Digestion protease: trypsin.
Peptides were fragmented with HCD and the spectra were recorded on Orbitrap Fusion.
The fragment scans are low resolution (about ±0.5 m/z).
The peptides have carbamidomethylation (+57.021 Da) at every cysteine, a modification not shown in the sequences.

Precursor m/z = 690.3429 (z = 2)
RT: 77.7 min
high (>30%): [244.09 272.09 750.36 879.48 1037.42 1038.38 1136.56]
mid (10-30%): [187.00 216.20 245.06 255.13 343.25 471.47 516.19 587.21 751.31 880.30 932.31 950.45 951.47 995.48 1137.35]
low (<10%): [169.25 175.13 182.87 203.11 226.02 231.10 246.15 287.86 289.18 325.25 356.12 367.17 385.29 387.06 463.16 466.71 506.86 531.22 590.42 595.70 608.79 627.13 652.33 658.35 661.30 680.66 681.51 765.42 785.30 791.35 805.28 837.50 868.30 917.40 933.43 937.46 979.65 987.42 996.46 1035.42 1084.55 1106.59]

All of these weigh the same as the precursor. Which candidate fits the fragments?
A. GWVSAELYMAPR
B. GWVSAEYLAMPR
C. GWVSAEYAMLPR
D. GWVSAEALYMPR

It is C, GWVSAEYAMLPR. Ion matches (b and y): 9 for A, 10 for B, 13 for C and 9 for D.

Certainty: secure
Assignments: 175.13 y1, 216.20 a2, 226.02 b2-H2O, 244.09 b2, 255.13 y2-NH3, 272.09 y2, 325.25 b3-H2O, 343.25 b3, 367.17 y3-H2O, 385.29 y3, 516.19 y4, 587.21 y5, 681.51 parent-H2O^2, 750.36 y6, 765.42 a7, 879.48 y7, 880.30 y7 13C, 950.45 y8, 951.47 y8 13C, 995.48 b9, 996.46 b9 13C, 1037.42 y9, 1038.38 y9 13C, 1136.56 y10